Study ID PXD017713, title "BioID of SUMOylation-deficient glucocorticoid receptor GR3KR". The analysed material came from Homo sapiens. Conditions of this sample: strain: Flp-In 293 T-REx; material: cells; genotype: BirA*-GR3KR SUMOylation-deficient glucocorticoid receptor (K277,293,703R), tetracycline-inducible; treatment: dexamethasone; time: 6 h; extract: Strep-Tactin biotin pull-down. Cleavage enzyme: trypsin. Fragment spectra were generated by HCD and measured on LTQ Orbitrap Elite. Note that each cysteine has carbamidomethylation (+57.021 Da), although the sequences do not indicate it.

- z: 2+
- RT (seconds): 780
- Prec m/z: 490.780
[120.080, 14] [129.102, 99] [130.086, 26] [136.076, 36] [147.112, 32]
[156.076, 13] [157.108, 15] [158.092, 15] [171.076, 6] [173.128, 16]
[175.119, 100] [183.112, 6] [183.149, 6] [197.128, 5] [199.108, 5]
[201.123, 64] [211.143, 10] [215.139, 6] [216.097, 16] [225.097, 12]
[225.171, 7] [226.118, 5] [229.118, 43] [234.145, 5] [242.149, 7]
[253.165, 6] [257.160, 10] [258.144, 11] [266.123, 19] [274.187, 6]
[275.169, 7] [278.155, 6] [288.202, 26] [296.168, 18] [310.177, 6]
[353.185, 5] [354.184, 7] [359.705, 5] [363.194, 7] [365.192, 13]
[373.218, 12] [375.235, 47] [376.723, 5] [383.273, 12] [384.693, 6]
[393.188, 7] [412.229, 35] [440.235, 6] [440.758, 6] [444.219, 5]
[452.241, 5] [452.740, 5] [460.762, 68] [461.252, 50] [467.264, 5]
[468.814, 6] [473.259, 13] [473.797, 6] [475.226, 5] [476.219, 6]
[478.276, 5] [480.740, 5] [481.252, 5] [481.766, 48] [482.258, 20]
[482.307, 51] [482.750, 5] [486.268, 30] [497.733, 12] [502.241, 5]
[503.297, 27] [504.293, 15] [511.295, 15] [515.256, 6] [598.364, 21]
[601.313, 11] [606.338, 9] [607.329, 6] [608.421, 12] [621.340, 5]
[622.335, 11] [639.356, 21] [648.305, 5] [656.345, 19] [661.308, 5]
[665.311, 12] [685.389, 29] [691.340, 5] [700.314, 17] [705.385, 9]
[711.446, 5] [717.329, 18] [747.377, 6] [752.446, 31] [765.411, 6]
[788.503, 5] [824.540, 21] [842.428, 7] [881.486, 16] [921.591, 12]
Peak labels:
m/z 147.112: y1 +K
m/z 275.169: y2 +Q
m/z 412.229: y3 +H
m/z 511.295: y4 +V
m/z 639.356: y5 +Q
m/z 752.446: y6 +I
m/z 376.723: y6(2+)
m/z 881.486: y7 +E
m/z 229.118: b2 +VE
m/z 129.102: y1-H2O
m/z 130.086: y1-NH3
m/z 257.160: y2-H2O
m/z 258.144: y2-NH3
m/z 622.335: y5-NH3
m/z 201.123: a2
m/z 481.766: parent-H2O(2+)
m/z 365.192: internal-QVH
m/z 478.276: internal-IQVH
Sequence: VEIQVHQK
Assignment confidence: 0.99
Other possibilities: nothing close
Mods: none; Elemental formula: C43H73N13O13; Theoretical neutral mass: 979.5451 Da; Intensity explained: 31%; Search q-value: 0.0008; Protein: PHD finger protein 21A (PHF21A, Q96BD5); Organism: Homo sapiens; Measured neutral mass: 979.545 Da
Another precursor seems to contribute: RILPKPTR (2+), giving y1 175.119, y3 373.218, b3 383.273, y5 598.364, b5 608.421, y6 711.446